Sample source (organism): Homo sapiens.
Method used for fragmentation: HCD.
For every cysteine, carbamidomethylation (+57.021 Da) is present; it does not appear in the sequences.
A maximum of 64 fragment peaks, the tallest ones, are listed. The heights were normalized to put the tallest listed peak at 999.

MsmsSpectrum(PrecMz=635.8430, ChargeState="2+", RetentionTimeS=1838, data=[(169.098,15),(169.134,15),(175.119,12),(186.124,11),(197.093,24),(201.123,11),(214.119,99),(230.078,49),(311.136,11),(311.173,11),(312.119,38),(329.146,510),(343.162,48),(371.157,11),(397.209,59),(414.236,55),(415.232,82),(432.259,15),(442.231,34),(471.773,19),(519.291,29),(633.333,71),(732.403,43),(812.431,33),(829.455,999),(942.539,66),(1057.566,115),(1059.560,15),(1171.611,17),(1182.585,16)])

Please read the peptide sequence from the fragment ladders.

At charge 2+, a precursor m/z of 635.8430 gives a neutral mass of 1269.671 Da.

Start at 19.018 (water plus a proton) and follow the y series from the C-terminus:
y1 175.119: +156.101 = R
y? 432.259: +257.140 = possibly E + K, or R + T (order not shown)
y? 519.291: +87.032 = S
y? 633.333: +114.042 = N
y? 732.403: +99.070 = V
y? 829.455: +97.052 = P
y? 942.539: +113.084 = L/I
y? 1057.566: +115.027 = D
y? 1171.611: +114.045 = N
Intact peptide (MH+) less the final y ion: 99.07 = V

The b ions, taken from the N-terminus, build up from a proton (1.007):
b2 214.119: +213.112 = possibly G + R, or N + V (order not shown)
b3 329.146: +115.027 = D
b4 442.231: +113.085 = L/I

These singly charged ions give only part of the sequence: VNDLPVNS<257.140>R. Any L could be I.

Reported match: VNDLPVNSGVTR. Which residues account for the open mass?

The gap of 257.140 is GVT, calculated 257.138.
Its calculated mass is 1269.668 Da, and the precursor gives 1269.671.

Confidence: 0.99
Peak identities: {"y1": 175.119, "y4": 432.259, "y5": 519.291, "y6": 633.333, "y7": 732.403, "y8": 829.455, "y8++": 415.232, "y9": 942.539, "y9++": 471.773, "y10": 1057.566, "y11": 1171.611, "b2": 214.119, "b3": 329.146, "b4": 442.231, "y8-NH3": 812.431, "b2-NH3": 197.093, "b3-H2O": 311.136, "b3-NH3": 312.119, "a2": 186.124, "a4": 414.236, "VT internal": 201.123, "ND internal": 230.078, "PVN internal": 311.173, "NDL internal": 343.162}